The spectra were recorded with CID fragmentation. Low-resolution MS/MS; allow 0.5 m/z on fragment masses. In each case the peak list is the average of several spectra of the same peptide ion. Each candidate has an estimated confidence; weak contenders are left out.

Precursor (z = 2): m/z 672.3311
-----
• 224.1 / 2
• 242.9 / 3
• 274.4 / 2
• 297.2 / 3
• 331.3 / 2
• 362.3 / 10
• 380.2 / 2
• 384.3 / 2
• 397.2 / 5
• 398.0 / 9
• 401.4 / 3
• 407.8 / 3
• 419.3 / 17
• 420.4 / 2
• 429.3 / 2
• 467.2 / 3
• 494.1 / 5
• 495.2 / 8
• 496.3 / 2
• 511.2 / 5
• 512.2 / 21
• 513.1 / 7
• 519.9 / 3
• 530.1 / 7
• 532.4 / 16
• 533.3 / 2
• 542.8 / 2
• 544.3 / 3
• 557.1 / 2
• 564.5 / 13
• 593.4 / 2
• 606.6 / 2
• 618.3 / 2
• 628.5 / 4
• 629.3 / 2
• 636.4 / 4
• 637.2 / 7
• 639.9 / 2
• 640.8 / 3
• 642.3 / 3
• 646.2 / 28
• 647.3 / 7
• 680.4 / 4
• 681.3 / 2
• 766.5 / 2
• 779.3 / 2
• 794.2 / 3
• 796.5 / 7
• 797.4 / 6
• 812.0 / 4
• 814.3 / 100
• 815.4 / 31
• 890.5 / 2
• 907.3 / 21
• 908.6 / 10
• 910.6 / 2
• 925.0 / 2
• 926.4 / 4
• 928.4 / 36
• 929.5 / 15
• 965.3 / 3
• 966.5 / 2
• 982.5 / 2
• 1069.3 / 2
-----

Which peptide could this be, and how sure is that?
ESAQNPANLGSQK
Posterior probability: 99%

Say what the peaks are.
362.3 y3 | 398.0 b4-H2O | 407.8 y8²⁺ | 419.3 y4 | 420.4 y4+i | 512.2 b5-H2O | 530.1 b5 | 532.4 y5 | 533.3 y5+i | 564.5 y11²⁺ | 646.2 y6 | 647.3 y6+i | 794.2 b8-H2O | 796.5 y8-H2O | 814.3 y8 | 815.4 y8+i | 907.3 b9-H2O | 928.4 y9 | 929.5 y9+i | 965.3 b10-NH3 | 982.5 b10 | 1069.3 b11

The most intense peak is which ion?
The peak at m/z 814.3 belongs to y8, i.e. the last 8 residues (PANLGSQK), charge 1+.